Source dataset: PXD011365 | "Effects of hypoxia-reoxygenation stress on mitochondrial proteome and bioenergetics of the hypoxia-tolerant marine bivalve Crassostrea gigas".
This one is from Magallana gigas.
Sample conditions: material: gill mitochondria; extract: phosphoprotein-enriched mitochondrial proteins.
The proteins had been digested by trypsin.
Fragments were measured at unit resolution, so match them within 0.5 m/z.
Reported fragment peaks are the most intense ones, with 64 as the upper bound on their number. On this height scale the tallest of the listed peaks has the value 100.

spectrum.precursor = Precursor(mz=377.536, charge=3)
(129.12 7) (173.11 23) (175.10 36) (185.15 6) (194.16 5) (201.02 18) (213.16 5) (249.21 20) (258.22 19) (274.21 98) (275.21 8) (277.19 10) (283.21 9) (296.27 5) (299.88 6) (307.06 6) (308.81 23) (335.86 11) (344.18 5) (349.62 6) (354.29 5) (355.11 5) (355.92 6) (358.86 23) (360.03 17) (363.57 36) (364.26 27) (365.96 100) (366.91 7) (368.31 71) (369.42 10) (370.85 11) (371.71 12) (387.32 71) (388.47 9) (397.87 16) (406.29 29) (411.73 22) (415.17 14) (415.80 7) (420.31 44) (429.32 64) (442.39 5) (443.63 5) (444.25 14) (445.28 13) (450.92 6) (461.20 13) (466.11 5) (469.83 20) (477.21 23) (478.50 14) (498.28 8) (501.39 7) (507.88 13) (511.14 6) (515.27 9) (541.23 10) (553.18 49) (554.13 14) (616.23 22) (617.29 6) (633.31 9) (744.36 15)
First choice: KWEGDQLVR
Certainty: high
Chemical formula: C50H79N15O15
Calculated monoisotopic mass: 1129.5880 Da
Bonds covered: 6 of 8
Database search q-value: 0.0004
Precursor neutral mass: 1129.586 Da
What each peak is:
y2 274.21
y3 387.32
b7^2 429.32
b7-H2O^2 420.31
y1 175.10
b5^2 308.81
b5 616.23
b8-H2O^2 469.83
y4^2 258.22
b6 744.36
b3 444.25
prec-H2O^3 371.71
y3 isotope 388.47
y4 515.27
y4-NH3 498.28
b4 501.39
b5 isotope 617.29
y3^2 194.16
y6^2 344.18